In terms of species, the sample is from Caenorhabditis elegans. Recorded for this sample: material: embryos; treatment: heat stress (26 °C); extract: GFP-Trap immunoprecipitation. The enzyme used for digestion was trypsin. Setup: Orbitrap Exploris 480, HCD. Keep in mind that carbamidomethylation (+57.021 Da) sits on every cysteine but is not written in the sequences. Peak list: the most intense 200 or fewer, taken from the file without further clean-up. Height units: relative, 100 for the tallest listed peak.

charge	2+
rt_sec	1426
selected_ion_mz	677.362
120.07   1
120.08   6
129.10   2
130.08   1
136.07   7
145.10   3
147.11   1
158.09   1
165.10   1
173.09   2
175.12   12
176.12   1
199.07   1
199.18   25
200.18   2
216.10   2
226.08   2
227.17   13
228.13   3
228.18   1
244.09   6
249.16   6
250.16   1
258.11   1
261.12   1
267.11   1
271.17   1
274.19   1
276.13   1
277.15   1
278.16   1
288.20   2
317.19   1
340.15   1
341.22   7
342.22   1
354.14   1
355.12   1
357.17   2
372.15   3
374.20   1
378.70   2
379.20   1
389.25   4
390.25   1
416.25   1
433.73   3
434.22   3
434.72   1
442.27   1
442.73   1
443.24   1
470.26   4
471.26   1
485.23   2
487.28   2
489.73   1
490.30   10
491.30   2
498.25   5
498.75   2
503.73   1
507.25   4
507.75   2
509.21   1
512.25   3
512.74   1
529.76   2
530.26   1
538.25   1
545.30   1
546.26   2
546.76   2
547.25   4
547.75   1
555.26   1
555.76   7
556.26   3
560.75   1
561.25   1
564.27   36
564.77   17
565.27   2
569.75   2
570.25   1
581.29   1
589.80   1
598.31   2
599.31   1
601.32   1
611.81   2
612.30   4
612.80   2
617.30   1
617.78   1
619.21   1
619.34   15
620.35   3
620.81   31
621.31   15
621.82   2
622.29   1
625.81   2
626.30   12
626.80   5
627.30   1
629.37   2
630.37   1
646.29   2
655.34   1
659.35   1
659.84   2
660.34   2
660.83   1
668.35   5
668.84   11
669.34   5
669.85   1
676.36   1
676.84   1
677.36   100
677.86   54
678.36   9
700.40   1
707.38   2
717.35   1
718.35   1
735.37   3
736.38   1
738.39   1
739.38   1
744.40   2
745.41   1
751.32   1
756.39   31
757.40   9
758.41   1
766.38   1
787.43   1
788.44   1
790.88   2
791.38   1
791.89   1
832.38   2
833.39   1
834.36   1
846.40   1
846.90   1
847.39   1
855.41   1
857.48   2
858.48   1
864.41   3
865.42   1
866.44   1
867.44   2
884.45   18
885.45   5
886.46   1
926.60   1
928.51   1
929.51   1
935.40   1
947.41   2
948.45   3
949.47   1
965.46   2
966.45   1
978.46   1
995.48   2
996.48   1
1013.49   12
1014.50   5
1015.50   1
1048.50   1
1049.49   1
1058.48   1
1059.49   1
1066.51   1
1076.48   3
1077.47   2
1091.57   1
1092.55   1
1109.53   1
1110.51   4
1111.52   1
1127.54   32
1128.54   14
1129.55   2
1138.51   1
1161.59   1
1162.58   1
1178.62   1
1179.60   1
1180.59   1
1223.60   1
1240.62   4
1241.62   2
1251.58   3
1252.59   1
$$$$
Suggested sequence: ILNEQHETTIR
Est. probability: 99%
Could also be: nothing close
Mods: none; Monoisotopic mass: 1352.7048 Da; Matched intensity: 81%; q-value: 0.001; Protein's organism: Caenorhabditis elegans; Order not shown by the fragments: none
Peaks accounted for: y1 (175.12), y2 (288.20), y3 (389.25), y4 (490.30), y5 (619.34), y6 (756.39), y6^2 (378.70), y7 (884.45), y7^2 (442.73), y8 (1013.49), y8^2 (507.25), y9 (1127.54), y9^2 (564.27), y10 (1240.62), y10^2 (620.81), b2 (227.17), b3 (341.22), b4 (470.26), b5 (598.31), b6 (735.37), b7 (864.41), b8 (965.46), b9 (1066.51), b10 (1179.60), y1-17 (158.09), y2-17 (271.17), y5-18 (601.32), y6-18 (738.39), y6-17 (739.38), y7-18 (866.44), y7-18^2 (433.73), y7-17^2 (434.22), y8-18 (995.48), y8-18^2 (498.25), y9-18 (1109.53), y9-17 (1110.51), y9-18^2 (555.26), y9-17^2 (555.76), y10-17 (1223.60), y10-18^2 (611.81), y10-17^2 (612.30), b5-17 (581.29), b7-18 (846.40), b7-17 (847.39), b9-18 (1048.50), b9-17 (1049.49), b10-18 (1161.59), a2 (199.18), a4 (442.27), a6 (707.38), precursor-18^2 (668.35), precursor-17^2 (668.84), precursor^2 (677.36), internal NE-28 (216.10), internal NE-18 (226.08), internal LN (228.13), internal NE (244.09), internal EQ (258.11), internal HE (267.11), internal NEQ-18 (354.14), internal LNE (357.17), internal NEQ (372.15), internal LNEQ (485.23), internal NEQH (509.21), y1 iso1 (176.12), a2 iso1 (200.18), b2 iso1 (228.18), b3 iso1 (342.22), y6^2 iso1 (379.20), y3 iso1 (390.25), y7-17^2 iso1 (434.72), y7^2 iso1 (443.24), b4 iso1 (471.26), y4 iso1 (491.30), y8-18^2 iso1 (498.75), y8^2 iso1 (507.75), y9-17^2 iso1 (556.26), y9^2 iso1 (564.77), y9^2 iso2 (565.27), b5 iso1 (599.31), y10-17^2 iso1 (612.80), y5 iso1 (620.35), y10^2 iso1 (621.31), y10^2 iso2 (621.82), precursor-17^2 iso1 (669.34), precursor-17^2 iso2 (669.85), precursor^2 iso1 (677.86), precursor^2 iso2 (678.36), b6 iso1 (736.38), y6 iso1 (757.40), y6 iso2 (758.41), b7 iso1 (865.42), y7 iso1 (885.45), y7 iso2 (886.46), y8 iso1 (1014.50), y8 iso2 (1015.50), y9-17 iso1 (1111.52), y9 iso1 (1128.54), y10 iso1 (1241.62)